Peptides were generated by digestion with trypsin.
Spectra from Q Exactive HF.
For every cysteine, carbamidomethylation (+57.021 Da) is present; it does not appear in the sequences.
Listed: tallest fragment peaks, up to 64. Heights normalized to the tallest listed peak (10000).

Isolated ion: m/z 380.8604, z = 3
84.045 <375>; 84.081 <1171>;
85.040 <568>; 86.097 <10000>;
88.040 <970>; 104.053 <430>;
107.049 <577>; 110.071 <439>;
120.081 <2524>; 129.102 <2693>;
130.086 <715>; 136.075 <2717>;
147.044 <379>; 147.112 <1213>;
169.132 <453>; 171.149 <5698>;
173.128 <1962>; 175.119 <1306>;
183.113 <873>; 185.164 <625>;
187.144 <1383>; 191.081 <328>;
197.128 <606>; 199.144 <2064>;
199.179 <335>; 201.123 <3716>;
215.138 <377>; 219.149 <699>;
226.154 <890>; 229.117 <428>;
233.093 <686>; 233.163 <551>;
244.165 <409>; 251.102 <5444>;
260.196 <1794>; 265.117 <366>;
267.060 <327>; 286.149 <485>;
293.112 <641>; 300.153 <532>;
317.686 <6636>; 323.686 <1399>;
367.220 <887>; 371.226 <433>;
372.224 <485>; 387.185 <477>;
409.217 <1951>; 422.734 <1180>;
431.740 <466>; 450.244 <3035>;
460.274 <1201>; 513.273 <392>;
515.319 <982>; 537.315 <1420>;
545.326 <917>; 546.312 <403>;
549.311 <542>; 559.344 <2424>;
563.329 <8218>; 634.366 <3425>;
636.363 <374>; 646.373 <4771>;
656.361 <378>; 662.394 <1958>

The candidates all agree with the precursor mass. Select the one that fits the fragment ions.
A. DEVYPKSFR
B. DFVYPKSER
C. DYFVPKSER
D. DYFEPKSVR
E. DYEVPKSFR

Candidate E, DYEVPKSFR.

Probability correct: 99%
Interpreted peaks: 317.686 [y5^2]; 251.102 [a2]; 634.366 [y5]; 136.075 [immonium Y]; 120.081 [immonium F]; 409.217 [y3]; 537.315 [y4]; 175.119 [y1]; 422.734 [y7-H2O^2]; 84.081 [immonium K-NH3]; 88.040 [a1]; 367.220 [y6^2]; 431.740 [y7^2]; 513.273 [y8^2]; 84.045 [immonium E-H2O]
Another precursor seems to contribute: LSVAELK/2 at m/z 380.23, with 147.112 [y1]; 201.123 [b2]; 260.196 [y2]; 371.226 [b4]; 460.274 [y4]; 559.344 [y5]; 646.373 [y6]